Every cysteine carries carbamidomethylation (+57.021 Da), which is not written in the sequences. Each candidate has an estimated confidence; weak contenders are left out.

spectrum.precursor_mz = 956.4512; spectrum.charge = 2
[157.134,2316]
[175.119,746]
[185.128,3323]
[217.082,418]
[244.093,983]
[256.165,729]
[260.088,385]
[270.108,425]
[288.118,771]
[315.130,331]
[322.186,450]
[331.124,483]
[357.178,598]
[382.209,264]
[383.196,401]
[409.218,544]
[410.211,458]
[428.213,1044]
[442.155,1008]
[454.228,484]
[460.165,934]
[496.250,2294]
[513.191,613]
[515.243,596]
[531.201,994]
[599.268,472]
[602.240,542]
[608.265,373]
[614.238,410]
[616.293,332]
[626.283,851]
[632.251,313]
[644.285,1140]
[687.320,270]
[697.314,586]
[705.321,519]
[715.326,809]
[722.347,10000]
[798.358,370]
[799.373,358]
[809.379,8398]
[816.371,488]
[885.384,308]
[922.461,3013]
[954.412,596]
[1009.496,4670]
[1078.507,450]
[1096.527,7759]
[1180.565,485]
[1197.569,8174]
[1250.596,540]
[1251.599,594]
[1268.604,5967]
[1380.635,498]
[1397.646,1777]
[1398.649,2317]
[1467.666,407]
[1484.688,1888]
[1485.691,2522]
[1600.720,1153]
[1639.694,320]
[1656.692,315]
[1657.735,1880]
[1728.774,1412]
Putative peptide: ALAGDSEATSSLSPESSFR
Conf.: high, 99%
Elemental formula: C79H126N22O33; Theoretical neutral mass: 1910.8858 Da; Bonds covered: 15 of 18; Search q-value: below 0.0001; Protein's organism: Sordaria macrospora; Observed mass: 1910.888 Da
Annotated peaks: a2+ = 157.13, y1+ = 175.12, b2+ = 185.13, int(SE) = 217.08, int(AGD) = 244.09, b3+ = 256.17, int(GDS) = 260.09, int(SEA-H2O) = 270.11, int(SEA) = 288.12, y2+ = 322.19, int(AGDS) = 331.12, int(LAGD) = 357.18, y3+ = 409.22, b5+ = 428.21, y4+ = 496.25, b6+ = 515.24, y5-NH3+ = 608.27, a7+ = 616.29, b7-H2O+ = 626.28, b7+ = 644.29, b8-H2O+ = 697.31, y6-NH3+ = 705.32, b8+ = 715.33, y6+ = 722.35, b9-H2O+ = 798.36, y7+ = 809.38, b9+ = 816.37, b10-H2O+ = 885.38, y8+ = 922.46, y9+ = 1009.50, y10-H2O+ = 1078.51, y10+ = 1096.53, y11+ = 1197.57, y12-H2O+ = 1250.60, y12-NH3+ = 1251.60, y12+ = 1268.60, y13-NH3+ = 1380.64, y13+ = 1397.65, b15-H2O+ = 1398.65, y14-NH3+ = 1467.67, y14+ = 1484.69, y14+ iso1 = 1485.69, y16-NH3+ = 1639.69

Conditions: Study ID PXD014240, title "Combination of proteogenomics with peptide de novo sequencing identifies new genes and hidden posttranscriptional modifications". Material from Sordaria macrospora was analysed. Proteins were cut into peptides with trypsin.